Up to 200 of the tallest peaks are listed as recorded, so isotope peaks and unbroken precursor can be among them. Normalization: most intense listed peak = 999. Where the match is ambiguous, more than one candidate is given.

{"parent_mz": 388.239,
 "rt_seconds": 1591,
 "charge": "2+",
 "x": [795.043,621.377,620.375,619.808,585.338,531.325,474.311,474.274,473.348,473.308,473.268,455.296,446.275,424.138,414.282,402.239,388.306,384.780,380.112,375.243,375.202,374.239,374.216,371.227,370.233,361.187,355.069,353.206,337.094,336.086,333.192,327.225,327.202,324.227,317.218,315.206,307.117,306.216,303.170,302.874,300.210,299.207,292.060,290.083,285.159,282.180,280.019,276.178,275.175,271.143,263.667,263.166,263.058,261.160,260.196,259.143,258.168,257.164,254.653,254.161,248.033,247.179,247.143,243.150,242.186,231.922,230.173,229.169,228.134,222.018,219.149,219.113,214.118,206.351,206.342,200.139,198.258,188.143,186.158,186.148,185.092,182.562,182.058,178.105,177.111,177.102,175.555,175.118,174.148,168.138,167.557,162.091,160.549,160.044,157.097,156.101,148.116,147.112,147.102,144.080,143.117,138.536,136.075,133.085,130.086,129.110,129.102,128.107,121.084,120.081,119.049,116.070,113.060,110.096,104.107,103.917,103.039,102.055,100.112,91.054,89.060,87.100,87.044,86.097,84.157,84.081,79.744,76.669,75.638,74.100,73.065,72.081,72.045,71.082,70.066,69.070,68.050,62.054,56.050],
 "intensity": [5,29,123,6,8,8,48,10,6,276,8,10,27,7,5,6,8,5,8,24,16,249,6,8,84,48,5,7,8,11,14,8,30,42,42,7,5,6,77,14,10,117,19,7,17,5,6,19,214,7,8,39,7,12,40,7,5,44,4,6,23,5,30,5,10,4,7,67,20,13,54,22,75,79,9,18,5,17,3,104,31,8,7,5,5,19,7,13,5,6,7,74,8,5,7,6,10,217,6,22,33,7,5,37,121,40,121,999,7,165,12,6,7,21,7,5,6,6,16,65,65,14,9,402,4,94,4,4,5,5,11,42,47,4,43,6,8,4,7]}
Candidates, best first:
#1 [Acetyl]-IFVGGIK [0.40]
#2 [Acetyl]-LFVGGIK [0.40]
#3 [Acetyl]-LFVGGLK [0.05]
Neutral mass: 774.463 Da
Peak annotations, taking the likeliest candidate: 72.081 [imm(V)], 84.081 [imm(K-NH3)], 86.097 [imm(L/I)], 87.100 [imm(L/I) 13C], 120.081 [imm(F)], 121.084 [imm(F) 13C], 128.107 [a(1)], 129.102 [y(1)-H2O], 129.110 [a(1) 13C], 130.086 [y(1)-NH3], 147.112 [y(1)], 148.116 [y(1) 13C], 156.101 [b(1)], 157.097 [int. VG], 214.118 [int. VGG], 219.149 [int. FV-CO], 228.134 [int. GGI], 242.186 [y(2)-H2O], 247.143 [int. FV], 260.196 [y(2)], 275.175 [a(2)], 276.178 [a(2) 13C], 285.159 [b(2)-H2O], 299.207 [y(3)-H2O], 300.210 [y(3)-H2O 13C], 303.170 [b(2)], 317.218 [y(3)], 327.202 [int. VGGI], 361.187 [int. FVGG], 374.239 [y(4)], 375.243 [y(4) 13C], 402.239 [b(3)], 473.308 [y(5)], 474.311 [y(5) 13C], 620.375 [y(6)], 621.377 [y(6) 13C]

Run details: Sampled organism(s): Mus musculus. The sample: genotype: wild type; treatment: IgG control pull-down. Enzymatic digestion was performed using trypsin. The measurements used Q Exactive as the mass spectrometer and HCD for fragmentation.